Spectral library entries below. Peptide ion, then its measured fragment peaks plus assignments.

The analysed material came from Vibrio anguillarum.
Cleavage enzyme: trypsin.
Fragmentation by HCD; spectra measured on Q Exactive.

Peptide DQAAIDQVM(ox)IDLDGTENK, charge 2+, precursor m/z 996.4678
138.055	3	?
143.082	3	int. AA
147.113	16	y1
157.061	2	?
157.134	7	int. AI-28
169.097	2	?
171.113	6	?
175.090	3	?
175.119	8	?
183.077	2	?
185.129	6	int. AI
187.145	2	?
200.103	3	int. QA
200.140	2	int. QV-28
201.123	3	int. ID-28
203.085	5	?
209.056	3	?
215.139	2	?
216.098	2	a2
223.108	2	?
226.083	8	b2-18
226.118	13	?
227.066	15	b2-17
227.103	2	?
228.098	2	?
228.135	3	int. QV
229.119	6	int. ID
233.130	2	int. M(ox)I-28
244.093	96	b2
244.129	5	y2-17
245.077	3	?
247.110	3	int. VM(ox)
256.165	2	int. AAI
260.107	6	?
260.197	3	?
261.125	2	int. M(ox)I
261.155	15	y2
270.109	6	?
270.182	5	?
271.140	2	int. QAA
292.130	2	?
297.120	3	b3-18
297.156	8	?
298.104	9	b3-17
299.135	4	?
312.156	3	?
315.130	100	b3
315.149	3	?
325.187	2	?
339.203	2	?
343.163	6	int. DQV
347.230	2	?
351.130	3	?
357.178	6	int. IDQ
358.144	2	?
358.173	2	a4
361.117	2	?
367.199	3	?
368.158	3	b4-18
369.140	24	b4-17
371.193	6	int. AAID
372.189	6	y3-18
376.153	2	int. M(ox)ID
383.193	3	?
386.167	47	b4
390.200	3	y3
481.241	2	b5-18
482.225	2	b5-17
490.199	3	int. DQVM(ox)
491.247	2	y4
499.251	10	b5
530.258	2	y5-18
548.267	29	y5
553.302	2	?
596.269	2	b6-18
603.283	2	?
663.293	13	y6
674.274	2	?
728.322	2	?
730.256	2	?
763.246	2	?
776.380	11	y7
817.460	2	?
828.941	2	?
873.396	3	y8-18
891.406	11	y8
947.494	3	?
1004.495	6	y9
1087.522	9	y10-64
1151.527	7	y10
1186.604	3	y11-64
1213.598	2	?
1250.602	2	y11
1298.645	2	?
1406.216	2	?
1429.692	3	?
1493.682	7	y13
1542.747	3	?
1561.237	2	?
1606.756	3	y14
How sure: near certain

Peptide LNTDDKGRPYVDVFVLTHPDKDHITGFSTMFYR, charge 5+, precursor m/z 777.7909
285.120	8	?
303.130	9	?
338.182	9	y2
399.163	12	?
450.732	8	b8^2
467.225	8	int. DHIT
485.251	13	y3
561.317	8	?
565.271	10	?
570.832	18	?
574.272	8	?
593.268	18	int. PDKDH
616.287	16	y4
632.358	15	?
637.330	13	?
651.309	8	y16^3
659.839	12	?
666.836	14	?
667.088	10	?
678.356	11	?
680.327	9	y11^2
683.604	9	?
683.856	8	?
685.354	8	?
687.845	24	?
688.108	16	?
688.357	21	?
689.346	9	?
690.604	9	?
690.855	8	?
694.858	19	?
695.107	19	?
695.359	24	?
706.355	26	int. PDKDHI
715.867	8	?
717.338	27	y5
720.121	10	?
720.622	13	?
729.356	8	?
737.372	12	b13^2
745.438	14	?
747.375	8	?
752.360	18	?
755.370	11	?
755.570	11	?
770.403	8	?
770.983	8	?
771.389	14	?
771.645	10	?
774.184	10	precursor-18^5
774.387	10	precursor-17^5
774.585	15	precursor-17^5+i
774.785	22	precursor-17^5+2i
774.986	19	precursor-17^5+3i
793.388	7	?
801.897	10	y13^2
802.394	15	b14-17^2
804.368	45	y6
807.401	12	?
810.906	15	b14^2
811.406	21	b14^2+i
813.071	7	?
816.480	24	?
832.926	11	?
841.101	7	?
841.431	14	?
850.429	9	?
860.443	17	b15^2
864.418	8	?
879.115	10	?
882.774	15	?
883.437	8	?
888.446	12	b23^3
890.431	12	?
899.924	9	?
907.930	49	y15^2
910.951	9	?
911.200	7	?
915.199	11	?
915.447	16	?
915.703	26	?
916.982	12	b16^2
922.466	26	?
929.560	8	?
939.459	8	?
939.709	13	?
943.965	14	?
944.213	9	?
944.464	19	?
946.957	8	?
951.436	16	y7
958.498	7	b17-18^2
959.001	10	b17-17^2
976.464	9	y16^2
1008.462	56	y8
1026.979	9	y17^2
1109.509	100	y9
1140.656	47	?
1222.594	9	y10
1223.599	10	y10+i
How sure: near certain

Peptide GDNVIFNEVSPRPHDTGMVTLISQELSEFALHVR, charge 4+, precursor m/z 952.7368
262.119	16	int. FN
269.088	12	b3-18
274.187	22	y2
287.099	95	b3
323.135	29	?
327.203	7	int. NVI
328.114	8	?
340.162	19	?
341.146	30	?
343.161	8	int. NEV
345.141	18	int. SQE
358.172	94	a4
368.156	9	b4-18
369.141	8	b4-17
386.167	100	b4
391.161	18	int. FNE
394.221	7	y3-17
395.228	8	?
411.247	50	y3
454.230	28	?
471.257	10	a5
482.224	13	b5-17
490.229	9	int. FNEV
499.251	21	b5
504.247	8	int. IFNE
524.331	31	y4
581.779	7	?
590.282	8	?
595.368	38	y5
595.780	7	?
603.318	8	?
630.814	7	?
637.820	7	?
638.285	7	?
657.348	12	?
661.302	11	?
669.316	12	?
687.357	7	?
695.331	9	?
696.835	7	?
708.369	8	y12^2
710.836	7	?
725.862	7	?
734.834	12	?
742.437	44	y6
752.355	21	?
761.866	9	?
784.369	13	?
791.377	13	?
808.898	7	?
817.903	8	?
819.397	22	?
825.890	39	?
834.894	20	?
840.912	15	?
850.401	7	?
856.420	7	?
871.479	33	y7
873.434	12	?
882.432	48	?
890.436	8	?
891.437	26	?
891.938	33	?
938.974	7	?
939.474	11	?
941.490	9	y8-17
947.980	15	?
958.511	89	y8
972.519	17	?
982.475	10	?
1033.491	8	b19^2
1046.517	8	?
1054.873	7	y28^3
1055.538	7	?
1071.597	62	y9
1075.014	16	b20-18^2
1078.511	7	?
1084.018	10	b20^2
1084.518	15	b20^2+i
1085.616	8	?
1090.522	11	?
1103.897	10	y29^3
1131.555	8	b21-18^2
1140.563	10	b21^2
1141.924	9	?
1161.543	8	?
1176.587	10	?
1179.554	8	?
1197.107	7	b22^2
1200.637	36	y10
1205.546	21	?
1293.649	6	?
1304.618	18	?
1311.671	8	y11-17
1328.698	24	y11
1398.711	11	y12-17
1411.231	7	?
1415.730	68	y12
1528.815	22	y13
1742.950	7	y15
How sure: near certain

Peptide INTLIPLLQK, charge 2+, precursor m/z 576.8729
84.045	6	imm(Q-17)
84.081	6	imm(K-17)
86.097	100	imm(L/I)
87.056	2	imm(N)
91.055	2	?
101.071	3	imm(Q)
102.055	3	?
104.053	4	?
110.072	2	?
115.087	1	?
119.049	1	?
120.081	9	?
123.117	3	?
129.066	2	?
129.102	6	y1-18
130.086	4	y1-17
131.118	1	?
136.076	23	?
141.102	3	?
143.118	2	?
147.113	7	y1
155.118	1	?
156.077	2	?
159.065	3	?
169.098	2	?
169.134	2	?
170.092	1	?
171.077	1	?
175.119	5	?
183.113	8	?
183.149	4	int. IP-28
187.108	2	?
187.144	5	int. TL-28
188.103	2	int. NT-28
192.102	12	?
197.129	5	int. TL-18
198.088	3	int. NT-18
199.181	3	int. LI-28
200.139	4	a2
201.069	1	?
201.123	2	?
211.108	7	b2-17
211.144	11	int. IP
215.139	9	int. TL
216.098	6	int. NT
216.123	6	?
225.124	1	?
226.155	1	?
227.175	3	int. LI
228.134	19	b2
237.123	7	?
239.150	1	?
240.134	1	?
242.150	3	int. LQ
243.134	3	?
246.091	2	?
247.107	2	?
255.145	1	?
257.161	4	y2-18
258.145	7	y2-17
265.118	2	?
268.129	1	?
272.160	2	?
275.171	6	y2
283.177	4	?
284.161	1	?
285.156	1	?
294.144	2	?
299.700	2	y5^2
304.129	4	?
310.212	1	?
311.171	14	b3-18
312.155	3	b3-17
322.140	2	?
324.228	7	int. LIP
329.182	12	b3
338.182	1	?
341.255	1	?
342.202	1	?
353.218	3	?
360.165	1	?
361.168	2	?
362.170	3	?
375.235	3	?
379.233	2	?
388.255	8	y3
397.245	3	?
399.741	2	?
424.255	4	b4-18
442.266	2	b4
452.287	5	int. PLLQ
490.260	2	?
501.339	1	y4
511.323	2	y9-18^2
598.393	25	y5
603.346	3	?
711.476	7	y6
716.430	3	?
886.535	3	?
925.600	1	y8
How sure: near certain

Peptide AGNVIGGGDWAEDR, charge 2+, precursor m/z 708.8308
101.071	7	a2
102.055	4	imm(E)
110.072	9	?
112.087	2	imm(R-17)
115.087	2	?
116.071	1	?
117.103	1	?
120.081	11	?
126.486	1	?
127.086	2	?
128.740	1	?
129.066	27	b2
129.102	23	?
130.065	2	?
130.087	2	?
130.098	2	?
136.076	2	?
136.774	1	?
141.065	1	?
141.102	4	?
143.118	1	?
146.092	1	?
146.423	1	?
147.113	7	?
152.070	1	?
155.045	1	?
155.118	1	?
157.098	1	?
157.134	2	?
158.093	2	y1-17
159.076	2	?
159.092	6	imm(W)
166.076	1	?
169.097	5	?
169.134	2	?
172.072	9	int. GN
173.128	2	?
175.119	52	y1
181.098	1	?
183.113	4	?
185.129	5	?
185.165	4	int. VI-28
186.124	16	int. NV-28
196.557	1	?
197.129	2	?
198.087	2	?
199.181	1	?
200.139	2	?
201.124	1	?
211.108	1	?
213.160	2	int. VI
214.119	6	int. NV
215.114	2	a3
216.097	1	?
218.150	2	?
225.160	1	?
226.119	6	?
228.134	5	int. IGG
237.835	1	?
240.134	1	?
242.150	1	?
243.109	100	b3
243.144	2	?
244.093	2	?
254.114	1	?
271.140	5	int. GNV
273.118	1	y2-17
287.099	1	int. GGGD
290.146	12	y2
294.180	1	?
296.173	1	?
297.156	22	?
302.097	1	?
311.172	6	?
314.182	51	a4
325.149	2	b4-17
339.203	6	?
341.218	1	?
342.177	30	b4
354.177	1	?
356.192	2	?
365.217	2	?
382.245	4	?
410.240	12	?
427.267	2	a5
438.234	2	b5-17
445.183	1	?
455.262	1	b5
467.261	2	?
490.225	2	y4
545.151	1	?
566.567	1	?
676.306	13	y5
797.661	1	?
905.375	4	y8
962.396	28	y9
1075.481	9	y10
How sure: near certain